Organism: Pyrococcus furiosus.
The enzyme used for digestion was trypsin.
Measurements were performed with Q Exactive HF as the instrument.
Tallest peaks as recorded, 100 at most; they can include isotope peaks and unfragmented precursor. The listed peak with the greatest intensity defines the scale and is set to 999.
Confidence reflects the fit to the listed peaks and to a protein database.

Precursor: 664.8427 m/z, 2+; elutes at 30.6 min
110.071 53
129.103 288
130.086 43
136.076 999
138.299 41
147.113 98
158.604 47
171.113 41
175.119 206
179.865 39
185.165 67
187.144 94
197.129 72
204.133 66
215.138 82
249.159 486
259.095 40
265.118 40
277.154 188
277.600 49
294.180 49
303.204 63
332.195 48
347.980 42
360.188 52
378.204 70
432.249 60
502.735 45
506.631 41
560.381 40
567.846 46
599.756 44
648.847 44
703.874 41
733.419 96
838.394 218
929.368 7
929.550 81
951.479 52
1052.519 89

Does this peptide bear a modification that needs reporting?
Nope.

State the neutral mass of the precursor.
The calculation (m/z − 1.00728) × 2 returns 1327.671 Da.

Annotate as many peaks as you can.
y1-H2O at 129.10 | y1-NH3 at 130.09 | immonium Y at 136.08 | y1 at 147.11 | int(LG) at 171.11 | int(TL-CO) at 187.14 | int(TL-H2O) at 197.13 | y2 at 204.13 | int(TL) at 215.14 | a2 at 249.16 | int(YT) at 265.12 | b2 at 277.15 | y3 at 303.20 | b3-H2O at 360.19 | b3 at 378.20 | y4 at 432.25 | y8 at 838.39 | y9 at 951.48 | y10 at 1052.52

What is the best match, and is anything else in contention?
IYTLGGYEEVGK, confident, 99%

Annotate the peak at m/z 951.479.
m/z 951.479 is identified as y9, representing the last 9 residues (LGGYEEVGK), charge 1+.

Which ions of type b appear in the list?
b2 and b3.

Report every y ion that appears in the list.
y1, y2, y3, y4, y8, y9 and y10.